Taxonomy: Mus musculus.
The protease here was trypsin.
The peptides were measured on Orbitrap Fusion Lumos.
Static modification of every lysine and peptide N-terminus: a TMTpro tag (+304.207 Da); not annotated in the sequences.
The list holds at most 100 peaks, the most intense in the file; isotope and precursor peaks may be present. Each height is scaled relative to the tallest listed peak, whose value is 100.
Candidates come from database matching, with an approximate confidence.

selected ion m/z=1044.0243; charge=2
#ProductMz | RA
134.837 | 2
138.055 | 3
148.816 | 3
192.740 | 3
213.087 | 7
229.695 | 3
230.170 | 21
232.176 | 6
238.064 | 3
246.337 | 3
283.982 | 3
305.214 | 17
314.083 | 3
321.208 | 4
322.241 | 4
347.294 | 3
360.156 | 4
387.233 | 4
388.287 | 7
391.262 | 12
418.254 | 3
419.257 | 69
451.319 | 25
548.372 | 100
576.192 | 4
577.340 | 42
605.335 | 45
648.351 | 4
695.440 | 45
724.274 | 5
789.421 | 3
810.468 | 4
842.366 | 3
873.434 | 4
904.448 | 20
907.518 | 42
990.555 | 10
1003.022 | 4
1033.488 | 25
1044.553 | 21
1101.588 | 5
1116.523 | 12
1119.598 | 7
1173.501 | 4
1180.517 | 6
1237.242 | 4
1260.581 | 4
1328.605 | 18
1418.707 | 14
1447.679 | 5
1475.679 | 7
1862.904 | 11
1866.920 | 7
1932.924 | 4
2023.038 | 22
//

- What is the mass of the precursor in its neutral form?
  Result 2086.034 Da; calc: (m/z − 1.00728) × 2.

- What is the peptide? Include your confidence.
  #1 NWPSDEM[+15.9949]PDFPK (0.99)

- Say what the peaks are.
    213.087 int. PD
  305.214 whole tag
  360.156 int. PDF
  391.262 a1
  419.257 b1
  451.319 y1
  548.372 y2
  576.192 int. PSDEM[+15.9949]
  577.340 a2
  605.335 b2
  695.440 y3
  789.421 b4
  810.468 y4
  904.448 b5
  907.518 y5
  990.555 y6-CH4SO
  1033.488 b6
  1116.523 b7-CH4SO
  1119.598 y7-CH4SO
  1180.517 b7
  1328.605 b9-CH4SO
  1418.707 y10-CH4SO
  1475.679 b10-CH4SO

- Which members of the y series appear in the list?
  y1, y2, y3, y4 and y5.

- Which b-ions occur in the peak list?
  b1, b2, b4, b5, b6 and b7.